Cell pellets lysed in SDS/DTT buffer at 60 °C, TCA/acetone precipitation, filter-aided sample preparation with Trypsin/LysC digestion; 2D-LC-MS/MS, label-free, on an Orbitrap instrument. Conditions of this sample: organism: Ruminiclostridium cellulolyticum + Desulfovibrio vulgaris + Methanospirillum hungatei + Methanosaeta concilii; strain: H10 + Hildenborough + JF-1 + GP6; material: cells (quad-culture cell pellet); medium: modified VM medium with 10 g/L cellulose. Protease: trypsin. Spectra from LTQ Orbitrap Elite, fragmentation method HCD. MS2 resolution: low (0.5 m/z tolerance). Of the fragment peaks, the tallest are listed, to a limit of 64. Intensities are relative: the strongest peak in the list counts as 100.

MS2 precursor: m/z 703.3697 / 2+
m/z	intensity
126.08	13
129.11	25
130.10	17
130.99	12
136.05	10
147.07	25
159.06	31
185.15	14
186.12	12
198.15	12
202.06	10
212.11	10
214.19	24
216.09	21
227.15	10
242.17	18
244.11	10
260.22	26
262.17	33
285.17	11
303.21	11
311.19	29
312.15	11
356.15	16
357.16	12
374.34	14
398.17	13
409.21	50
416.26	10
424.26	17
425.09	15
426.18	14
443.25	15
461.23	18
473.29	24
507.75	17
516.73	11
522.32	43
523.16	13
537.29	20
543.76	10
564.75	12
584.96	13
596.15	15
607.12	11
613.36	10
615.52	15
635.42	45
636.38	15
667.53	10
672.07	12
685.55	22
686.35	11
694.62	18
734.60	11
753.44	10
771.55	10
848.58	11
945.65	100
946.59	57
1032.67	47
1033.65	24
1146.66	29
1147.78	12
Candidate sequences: {"TGTNSPNVLLFDK": "confident, 99%"}
Formula: C62H100N16O21
Calculated mass: 1404.7249 Da
Backbone bonds with an ion: 11 of 12
Cleavage: one end was not made by the enzyme
Order not fixed by the main ion series: T1-G2
What each peak is:
129.11 y1-H2O
147.07 y1
159.06 b2
242.17 b3-H2O
244.11 y2-H2O
260.22 b3
262.17 y2
356.15 b4-H2O
374.34 b4
409.21 y3
443.25 b5-H2O
461.23 b5
473.29 y8++
522.32 y4
523.16 y4 isotope
635.42 y5
636.38 y5 isotope
694.62 precursor-H2O++
734.60 y6
753.44 b8-H2O
848.58 y7
945.65 y8
946.59 y8 isotope
1032.67 y9
1033.65 y9 isotope
1146.66 y10
1147.78 y10 isotope